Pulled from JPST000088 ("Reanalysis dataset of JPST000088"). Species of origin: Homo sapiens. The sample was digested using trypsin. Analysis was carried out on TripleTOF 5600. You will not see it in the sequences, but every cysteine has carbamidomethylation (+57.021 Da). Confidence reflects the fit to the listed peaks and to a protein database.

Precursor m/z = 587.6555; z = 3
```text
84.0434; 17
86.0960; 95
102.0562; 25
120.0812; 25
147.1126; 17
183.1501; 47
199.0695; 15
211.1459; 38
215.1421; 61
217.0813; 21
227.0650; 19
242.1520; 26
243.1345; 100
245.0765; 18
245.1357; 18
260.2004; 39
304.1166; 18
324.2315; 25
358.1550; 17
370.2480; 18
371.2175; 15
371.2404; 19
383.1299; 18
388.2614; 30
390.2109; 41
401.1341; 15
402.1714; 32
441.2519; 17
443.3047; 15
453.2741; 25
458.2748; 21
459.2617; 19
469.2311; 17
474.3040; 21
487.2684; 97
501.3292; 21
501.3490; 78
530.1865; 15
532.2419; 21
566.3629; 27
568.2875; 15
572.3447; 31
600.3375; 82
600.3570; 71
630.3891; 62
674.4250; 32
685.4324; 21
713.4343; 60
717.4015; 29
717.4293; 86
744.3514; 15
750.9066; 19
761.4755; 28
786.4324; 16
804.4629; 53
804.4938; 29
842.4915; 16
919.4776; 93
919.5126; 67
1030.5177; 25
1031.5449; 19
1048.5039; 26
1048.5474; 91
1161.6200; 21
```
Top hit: IEFPILEDSSELQLK, 0.99
PTMs: none
Molecular formula: C80H129N17O27
Mass error: +11.5 ppm
Explained intensity: 56%
Source protein: CD109 antigen (CD109, Q6YHK3)
Organism: Homo sapiens
Residues whose order the peaks leave open: I1-E2
Labelled peaks:
y_1: 147.11
y_2: 260.20
y_3: 388.26
y_4: 501.35
y_5: 630.39
y_6: 717.40
y_7: 804.46
y_8: 919.48
y_9: 1048.50
y_10: 1161.62
b_2: 243.13
b_3: 390.21
b_4: 487.27
b_5: 600.34
b_6: 713.43
y_3-H2O: 370.25
y_7-H2O: 786.43
y_9-H2O: 1030.52
y_13-H2O²⁺: 750.91
a_2: 215.14
a_4: 459.26
a_5: 572.34
a_6: 685.43
int. SSE: 304.12
int. PIL: 324.23
int. PILE: 453.27
imm. L/I: 86.10
imm. E: 102.06
imm. F: 120.08